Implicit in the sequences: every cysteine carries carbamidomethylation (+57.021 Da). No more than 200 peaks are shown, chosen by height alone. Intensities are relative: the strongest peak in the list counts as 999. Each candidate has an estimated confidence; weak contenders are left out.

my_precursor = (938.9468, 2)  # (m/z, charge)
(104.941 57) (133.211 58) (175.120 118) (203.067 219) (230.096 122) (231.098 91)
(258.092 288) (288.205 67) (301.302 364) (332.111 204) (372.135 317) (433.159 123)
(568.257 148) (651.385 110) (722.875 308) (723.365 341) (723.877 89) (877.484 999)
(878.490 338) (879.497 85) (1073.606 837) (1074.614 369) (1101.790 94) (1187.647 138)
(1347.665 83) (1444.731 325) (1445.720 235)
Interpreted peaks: 175.12 is y1 | 288.21 is y2 | 651.39 is y5 | 877.48 is y7 | 1073.61 is y9 | 1187.65 is y10 | 1444.73 is y12 | 722.88 is y12++ | 203.07 is b2 | 332.11 is b3 | 433.16 is b4 | 230.10 is PC-CO internal | 231.10 is ET internal | 258.09 is PC internal | 372.14 is PCN internal | 568.26 is PCNPV internal | 878.49 is y7 iso1 | 879.50 is y7 iso2 | 1074.61 is y9 iso1
Candidate sequences: {"SDETPCNPVPESYLIR": 0.99}
Modified residues: only the fixed ones
Monoisotopic mass: 1875.8673 Da
Matched intensity: 80%
Backbone bonds with an ion: 9 of 15
Observed mass: 1875.879 Da
Peptide ends: one end was not made by the enzyme
Order taken from the database: S1-D2, P5-C6, P8-V9, P10-E11, S12-L14

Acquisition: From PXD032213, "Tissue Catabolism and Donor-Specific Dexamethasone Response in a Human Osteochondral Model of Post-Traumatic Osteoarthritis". In terms of species, the sample is from Homo sapiens. The enzyme used for digestion was trypsin. Recorded with HCD fragmentation (instrument: Q Exactive HF-X).